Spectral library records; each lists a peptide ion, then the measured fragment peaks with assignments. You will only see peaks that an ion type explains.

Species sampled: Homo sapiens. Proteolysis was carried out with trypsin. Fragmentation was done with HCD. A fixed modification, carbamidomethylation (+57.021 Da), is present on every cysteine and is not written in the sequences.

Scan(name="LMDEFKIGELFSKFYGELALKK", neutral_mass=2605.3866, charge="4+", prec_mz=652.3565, mz_array=np.array([74.060, 84.044, 84.081, 86.096, 102.054, 104.052, 120.080, 129.101, 130.085, 136.075, 143.116, 147.112, 157.132, 171.111, 185.128, 187.071, 216.133, 217.080, 217.135, 242.184, 245.075, 245.129, 247.072, 275.206, 276.168, 388.288, 392.141, 459.326, 642.366, 706.734, 707.073, 758.476, 788.089, 831.769, 832.100, 865.475, 921.543, 922.023, 922.524]), intensity_array=np.array([3, 5, 10, 100, 6, 9, 28, 37, 4, 8, 3, 6, 2, 2, 3, 2, 4, 2, 35, 2, 6, 6, 2, 4, 4, 2, 3, 2, 3, 2, 4, 4, 20, 7, 12, 5, 3, 4, 5]), ann=["y1 2+", "Imm-E-H2O", "Imm-K-NH3", "Imm-L/I", "Imm-E", "Imm-M", "Imm-F", "y1-H2O", "y1-NH3", "Imm-Y", "IG-CO internal", "y1", "LA-CO internal", "IG internal", "LA internal", "GE internal", "SK internal", "DE-CO internal", "a2", "KI internal", "DE internal", "b2", "MD internal", "y2", "FK internal", "y3", "DEF internal", "y4", "y11 2+", "y18 3+", "y18 3+ isotope", "y7", "y20 3+", "y21 3+", "y21 3+ isotope", "y15 2+", "y8", "y16 2+", "y16 2+ isotope"])
How sure: 99%

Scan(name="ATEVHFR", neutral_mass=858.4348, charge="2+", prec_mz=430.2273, mz_array=np.array([110.072, 145.098, 155.083, 173.093, 175.120, 203.104, 213.088, 231.099, 237.136, 279.663, 284.126, 302.136, 305.163, 322.190, 335.179, 344.185, 348.168, 366.179, 385.703, 394.709, 421.222, 442.223, 459.249, 510.268, 538.267, 541.294, 558.319, 669.351, 687.362, 788.408]), intensity_array=np.array([12, 32, 23, 25, 21, 10, 5, 14, 3, 19, 30, 11, 4, 35, 25, 11, 4, 5, 8, 40, 11, 6, 81, 2, 2, 2, 77, 10, 100, 15]), ann=["Imm-H", "a2", "b2-H2O", "b2", "y1", "TE-CO internal", "TE-H2O internal", "TE internal", "VH internal", "y4 2+", "b3-H2O", "b3", "y2-NH3", "y2", "y5-H2O 2+", "y5 2+", "EVH-H2O internal", "EVH internal", "y6-H2O 2+", "y6 2+", "precursor-H2O 2+", "y3-NH3", "y3", "a5", "b5", "y4-NH3", "y4", "y5-H2O", "y5", "y6"])
How sure: 99%